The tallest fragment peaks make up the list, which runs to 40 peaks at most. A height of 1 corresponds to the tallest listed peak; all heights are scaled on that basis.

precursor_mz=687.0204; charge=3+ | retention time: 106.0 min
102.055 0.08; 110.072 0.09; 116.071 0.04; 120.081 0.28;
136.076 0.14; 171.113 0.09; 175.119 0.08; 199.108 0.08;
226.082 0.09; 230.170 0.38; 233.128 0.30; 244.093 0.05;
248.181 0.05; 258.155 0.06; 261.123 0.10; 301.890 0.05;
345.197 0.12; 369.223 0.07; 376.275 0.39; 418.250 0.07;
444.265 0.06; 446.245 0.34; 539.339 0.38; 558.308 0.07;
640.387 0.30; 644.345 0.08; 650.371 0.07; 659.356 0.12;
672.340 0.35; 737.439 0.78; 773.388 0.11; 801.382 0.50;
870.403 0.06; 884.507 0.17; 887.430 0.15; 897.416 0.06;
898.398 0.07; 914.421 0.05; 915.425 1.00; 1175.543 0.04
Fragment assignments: 102.055 = imm. E, 120.081 = imm. F, 136.076 = imm. Y, 171.113 = internal-TP-CO, 199.108 = internal-TP, 226.082 = internal-EN-H2O, 230.170 = tag ion, 233.128 = internal-PY-CO, 244.093 = internal-EN, 261.123 = internal-PY, 345.197 = b1, 369.223 = y4++, 376.275 = y1, 418.250 = a2, 446.245 = b2, 539.339 = y2, 640.387 = y3, 644.345 = a4, 672.340 = b4, 737.439 = y4, 773.388 = a5, 801.382 = b5, 884.507 = y5, 887.430 = a6, 897.416 = b6-H2O, 898.398 = b6-NH3, 915.425 = b6, 1175.543 = b8
Proposed peptides:
1) [TMT6plex]-DTPEENPYFPTYK[TMT6plex] (prob. 99%)
Elemental formula: C90[13C]8H141N17[15N]2O29
Precursor mass error: +2.0 ppm
Bond coverage: 10 of 12
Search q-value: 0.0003
From protein: Sorbin and SH3 domain containing 1 (Sorbs1, A0A5F8MPJ2)
Residues: 368-380
Protein's organism: Mus musculus
Measured neutral mass: 2058.039 Da
Order not fixed by the main ion series: P3-E4, P7-Y8

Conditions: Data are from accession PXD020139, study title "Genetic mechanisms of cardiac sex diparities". Organism: Mus musculus. Experimental condition: material: heart; mixed conditions: sexes and strains or genotypes in one TMT set; fraction: 3. The sample was digested using trypsin. Mass spectrometer Q Exactive HF, fragmentation HCD.